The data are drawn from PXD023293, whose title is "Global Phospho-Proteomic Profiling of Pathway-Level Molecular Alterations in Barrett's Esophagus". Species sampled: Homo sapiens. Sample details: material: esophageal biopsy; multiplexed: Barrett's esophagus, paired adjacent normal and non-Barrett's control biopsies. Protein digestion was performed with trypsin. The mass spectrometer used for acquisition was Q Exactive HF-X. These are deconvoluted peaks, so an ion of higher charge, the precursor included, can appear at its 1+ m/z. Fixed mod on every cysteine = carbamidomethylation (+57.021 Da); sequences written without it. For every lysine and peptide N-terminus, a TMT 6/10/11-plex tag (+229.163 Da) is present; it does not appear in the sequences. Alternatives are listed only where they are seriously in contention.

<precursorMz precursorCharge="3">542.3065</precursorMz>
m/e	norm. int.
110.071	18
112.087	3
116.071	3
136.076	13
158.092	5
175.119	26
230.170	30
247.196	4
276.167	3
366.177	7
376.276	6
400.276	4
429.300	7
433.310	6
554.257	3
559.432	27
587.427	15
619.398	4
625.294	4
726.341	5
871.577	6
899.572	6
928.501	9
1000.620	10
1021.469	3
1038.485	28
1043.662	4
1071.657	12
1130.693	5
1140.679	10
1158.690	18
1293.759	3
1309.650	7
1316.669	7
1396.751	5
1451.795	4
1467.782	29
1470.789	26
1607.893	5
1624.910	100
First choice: KPSQTASYER
Est. probability: 0.99
Monoisotopic mass: 1623.8986 Da
Precursor error: -0.6 ppm
Share of listed intensity explained: 67%
Marked peaks: 112.087 = imm(R-17), 136.076 = imm(Y), 158.092 = y1-17, 175.119 = y1, 230.170 = cleaved tag, 554.257 = y4, 559.432 = a1, 587.427 = b1, 625.294 = y5, 726.341 = y6, 871.577 = a4, 899.572 = b4, 1000.620 = b5, 1038.485 = y9, 1043.662 = a6, 1071.657 = b6, 1130.693 = a7, 1140.679 = b7-18, 1158.690 = b7, 1624.910 = precursor